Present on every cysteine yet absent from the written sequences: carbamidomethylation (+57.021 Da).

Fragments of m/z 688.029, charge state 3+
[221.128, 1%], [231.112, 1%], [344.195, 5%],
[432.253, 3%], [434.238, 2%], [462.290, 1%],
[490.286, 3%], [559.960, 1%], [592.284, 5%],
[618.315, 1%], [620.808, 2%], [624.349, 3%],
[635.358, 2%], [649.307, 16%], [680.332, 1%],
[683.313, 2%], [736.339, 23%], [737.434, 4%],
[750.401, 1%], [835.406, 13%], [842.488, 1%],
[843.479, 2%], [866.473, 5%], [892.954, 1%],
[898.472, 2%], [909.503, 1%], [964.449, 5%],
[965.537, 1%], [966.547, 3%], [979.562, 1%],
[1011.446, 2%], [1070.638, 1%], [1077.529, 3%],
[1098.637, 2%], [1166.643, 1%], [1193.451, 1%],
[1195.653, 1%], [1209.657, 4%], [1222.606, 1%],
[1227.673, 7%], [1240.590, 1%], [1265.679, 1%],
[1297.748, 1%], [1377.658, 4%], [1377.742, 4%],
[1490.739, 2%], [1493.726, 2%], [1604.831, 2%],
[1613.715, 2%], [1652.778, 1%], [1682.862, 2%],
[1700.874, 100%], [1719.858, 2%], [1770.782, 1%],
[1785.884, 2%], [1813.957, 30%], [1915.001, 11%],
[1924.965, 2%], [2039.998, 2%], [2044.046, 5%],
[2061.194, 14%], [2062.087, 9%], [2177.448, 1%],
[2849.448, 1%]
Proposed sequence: FTLPLLHYLEVSGCGSLR
Certainty: 99%
Backbone bonds with an ion: 13 of 17; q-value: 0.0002; Precursor neutral mass: 2061.065 Da
Fragment ions: a2 (221.128), b2-H2O (231.112), b3-H2O (344.195), y4 (432.253), y5 (592.284), int PLLHY (624.349), y6 (649.307), y12-H2O^2 (680.332), y7 (736.339), int PLLHYL (737.434), y8 (835.406), y16-H2O^2 (898.472), y9 (964.449), a9 (1070.638), y10 (1077.529), b9 (1098.637), b10-H2O (1209.657), b10 (1227.673), y11 (1240.590), y12 (1377.658), y13 (1490.739), y15-H2O (1682.862), y15 (1700.874), y16 (1813.957), y17 (1915.001)

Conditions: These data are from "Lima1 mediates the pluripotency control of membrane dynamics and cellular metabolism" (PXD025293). The biological source of the sample is Mus musculus. Experimental condition: treatment: proximity-dependent biotinylation of Lima1 interactors; extract: anti-biotin antibody enrichment of biotinylated peptides. Enzyme used for proteolysis: trypsin. Instrument of acquisition: timsTOF Pro. The software merged each recognised isotope cluster into one peak at charge 1.